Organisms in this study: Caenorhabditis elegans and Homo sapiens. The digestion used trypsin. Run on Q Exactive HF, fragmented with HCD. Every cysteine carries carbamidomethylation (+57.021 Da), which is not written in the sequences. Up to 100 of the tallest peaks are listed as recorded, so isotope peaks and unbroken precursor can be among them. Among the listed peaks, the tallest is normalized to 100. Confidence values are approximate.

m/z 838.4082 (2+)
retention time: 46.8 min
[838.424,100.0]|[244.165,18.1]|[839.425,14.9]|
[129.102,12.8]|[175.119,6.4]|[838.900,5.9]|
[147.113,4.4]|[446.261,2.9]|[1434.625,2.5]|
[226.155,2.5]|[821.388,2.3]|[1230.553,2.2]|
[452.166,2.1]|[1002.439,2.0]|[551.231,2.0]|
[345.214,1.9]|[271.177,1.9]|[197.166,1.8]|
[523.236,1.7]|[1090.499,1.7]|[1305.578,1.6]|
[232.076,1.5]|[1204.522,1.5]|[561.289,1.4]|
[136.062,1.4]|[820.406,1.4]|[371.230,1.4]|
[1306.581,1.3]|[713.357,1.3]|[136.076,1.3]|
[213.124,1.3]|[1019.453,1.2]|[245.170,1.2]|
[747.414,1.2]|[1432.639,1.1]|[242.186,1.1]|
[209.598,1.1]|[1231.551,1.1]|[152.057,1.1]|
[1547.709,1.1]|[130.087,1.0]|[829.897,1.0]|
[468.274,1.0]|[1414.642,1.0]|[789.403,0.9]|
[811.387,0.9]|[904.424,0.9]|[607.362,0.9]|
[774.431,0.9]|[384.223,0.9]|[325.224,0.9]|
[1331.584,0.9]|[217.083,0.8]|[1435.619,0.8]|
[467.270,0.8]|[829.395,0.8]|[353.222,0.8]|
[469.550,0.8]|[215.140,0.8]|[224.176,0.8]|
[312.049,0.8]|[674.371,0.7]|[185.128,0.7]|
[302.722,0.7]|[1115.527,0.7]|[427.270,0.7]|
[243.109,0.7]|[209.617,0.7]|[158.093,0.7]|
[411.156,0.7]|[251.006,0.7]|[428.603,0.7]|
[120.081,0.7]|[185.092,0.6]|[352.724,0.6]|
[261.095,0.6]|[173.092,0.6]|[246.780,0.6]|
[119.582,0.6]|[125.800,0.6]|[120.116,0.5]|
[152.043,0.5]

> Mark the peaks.
147.113 y_1 +K, 244.165 y_2 +P, 345.214 y_3 +T, 446.261 y_4 +T, 561.289 y_5 +D, 674.371 y_6 +L, 789.403 y_7 +D, 904.424 y_8 +D, 1019.453 y_9 +D, 1090.499 y_10 +A, 1204.522 y_11 +N, 1305.578 y_12 +T, 1434.625 y_13 +E, 1547.709 y_14 +L, 242.186 b_2 +KL, 371.230 b_3 +E, 1002.439 b_9, 1115.527 b_10 +L, 1230.553 b_11 +D, 1331.584 b_12 +T, 1432.639 b_13 +T, 129.102 y_1-H2O, 130.087 y_1-NH3, 226.155 y_2-H2O, 224.176 b_2-H2O, 353.222 b_3-H2O, 1414.642 b_13-H2O, 829.395 p-H2O++, 829.897 p-NH3++, 217.083 int. DT, 245.170 y_2 isotope, 1231.551 b_11 isotope, 1306.581 y_12 isotope, 1435.619 y_13 isotope

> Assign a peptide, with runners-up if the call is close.
KLETNADDDLDTTPK (prob. 0.99)

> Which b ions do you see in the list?
b2, b3, b9, b10, b11, b12 and b13.